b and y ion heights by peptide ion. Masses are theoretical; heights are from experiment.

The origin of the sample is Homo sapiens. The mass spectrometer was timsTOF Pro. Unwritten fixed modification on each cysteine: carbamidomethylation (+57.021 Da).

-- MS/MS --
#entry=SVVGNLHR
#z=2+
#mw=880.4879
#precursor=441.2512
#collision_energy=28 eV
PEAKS
312.178[17] <y(2)>
425.262[11] <y(3)>
539.305[19] <y(4)>
596.326[45] <y(5)>
695.395[100] <y(6)>

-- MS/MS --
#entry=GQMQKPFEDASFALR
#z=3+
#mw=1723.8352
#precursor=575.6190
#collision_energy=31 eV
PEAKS
288.203[35] <y(2)>
317.128[52] <b(3)>
332.692[49] <y(6) 2+>
359.240[48] <y(3)>
445.186[31] <b(4)>
454.727[52] <y(8) 2+>
506.309[100] <y(4)>
576.788[53] <y(10) 2+>
593.341[99] <y(5)>
640.835[55] <y(11) 2+>
664.378[94] <y(6)>
683.808[37] <b(12) 2+>
704.865[53] <y(12) 2+>
770.385[33] <y(13) 2+>
779.405[66] <y(7)>
817.403[27] <b(7)>
834.414[32] <y(14) 2+>
908.447[28] <y(8)>
1055.516[38] <y(9)>
1061.472[17] <b(9)>
1152.568[78] <y(10)>

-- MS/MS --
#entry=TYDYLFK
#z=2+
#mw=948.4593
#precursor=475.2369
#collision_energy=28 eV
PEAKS
265.118[70] <b(2)>
294.181[52] <y(2)>
380.145[62] <b(3)>
407.265[66] <y(3)>
570.329[44] <y(4)>
685.356[100] <y(5)>
848.419[29] <y(6)>

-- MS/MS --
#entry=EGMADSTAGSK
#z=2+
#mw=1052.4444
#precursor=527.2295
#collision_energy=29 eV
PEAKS
291.166[91] <y(3)>
463.251[44] <y(5)>
550.283[60] <y(6)>
665.310[63] <y(7)>
736.347[100] <y(8)>
924.409[88] <y(10)>

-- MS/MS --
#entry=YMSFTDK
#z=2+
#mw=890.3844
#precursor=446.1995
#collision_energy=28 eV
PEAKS
262.140[100] <y(2)>
363.187[96] <y(3)>
510.256[78] <y(4)>
597.288[85] <y(5)>
728.328[47] <y(6)>

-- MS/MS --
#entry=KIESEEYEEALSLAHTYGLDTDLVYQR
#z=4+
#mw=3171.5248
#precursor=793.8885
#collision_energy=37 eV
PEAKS
466.241[52] <y(3)>
565.309[91] <y(4)>
661.312[80] <b(11) 2+>
678.393[59] <y(5)>
716.346[71] <b(6)>
793.420[100] <y(6)>
826.407[87] <y(14) 2+>
879.409[87] <b(7)>
882.949[62] <y(15) 2+>
894.468[58] <y(7)>
926.465[54] <y(16) 2+>
983.007[54] <y(17) 2+>
1008.452[30] <b(8)>
1009.495[29] <y(8)>
1018.526[57] <y(18) 2+>
1025.984[57] <b(18) 2+>
1137.495[43] <b(9)>
1140.039[75] <b(20) 2+>
1179.600[71] <y(10)>
1208.532[19] <b(10)>
1304.619[53] <b(23) 2+>
1342.664[38] <y(11)>
1443.711[63] <y(12)>

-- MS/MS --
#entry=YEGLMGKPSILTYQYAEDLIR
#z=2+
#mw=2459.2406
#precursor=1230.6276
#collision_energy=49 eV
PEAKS
401.287[95] <y(3)>
594.259[56] <b(5)>
645.357[57] <y(5)>
779.376[62] <b(7)>
1007.516[100] <y(8)>
1189.629[55] <b(11)>